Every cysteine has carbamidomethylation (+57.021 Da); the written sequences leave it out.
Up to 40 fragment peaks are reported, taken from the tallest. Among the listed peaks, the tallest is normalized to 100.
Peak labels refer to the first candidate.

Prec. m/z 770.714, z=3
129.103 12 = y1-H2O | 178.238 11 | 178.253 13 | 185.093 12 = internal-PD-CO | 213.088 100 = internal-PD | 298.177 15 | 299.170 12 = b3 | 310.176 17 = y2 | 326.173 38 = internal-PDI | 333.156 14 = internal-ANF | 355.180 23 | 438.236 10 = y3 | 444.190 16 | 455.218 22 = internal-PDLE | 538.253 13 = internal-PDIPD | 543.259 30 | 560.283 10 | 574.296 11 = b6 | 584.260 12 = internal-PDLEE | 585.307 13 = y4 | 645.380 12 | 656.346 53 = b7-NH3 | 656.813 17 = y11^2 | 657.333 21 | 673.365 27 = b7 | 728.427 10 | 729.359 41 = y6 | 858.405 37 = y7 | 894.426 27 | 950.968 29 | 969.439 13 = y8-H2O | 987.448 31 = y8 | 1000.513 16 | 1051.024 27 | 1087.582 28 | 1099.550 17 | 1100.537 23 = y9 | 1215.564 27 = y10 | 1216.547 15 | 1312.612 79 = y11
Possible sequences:
1) IANFAGVPDIPDLEEGSFQYK	99%
Theoretical neutral mass: 2309.1216 Da; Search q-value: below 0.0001; Protein's organism: Caenorhabditis elegans; Order not shown by the fragments: I1-N3, F4-G6, P8-I10, G16-S17, Y20-K21

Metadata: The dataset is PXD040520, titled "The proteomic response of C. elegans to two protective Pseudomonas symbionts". The sample analysed here came from Caenorhabditis elegans. The sample: material: whole body; genotype: wild type; treatment: Escherichia coli OP50 (control); time: 12 h post L4 (young adult); medium: peptone-free medium plates. Digested with trypsin. The fragmentation method was HCD, and the measurements were made on Orbitrap Fusion Lumos.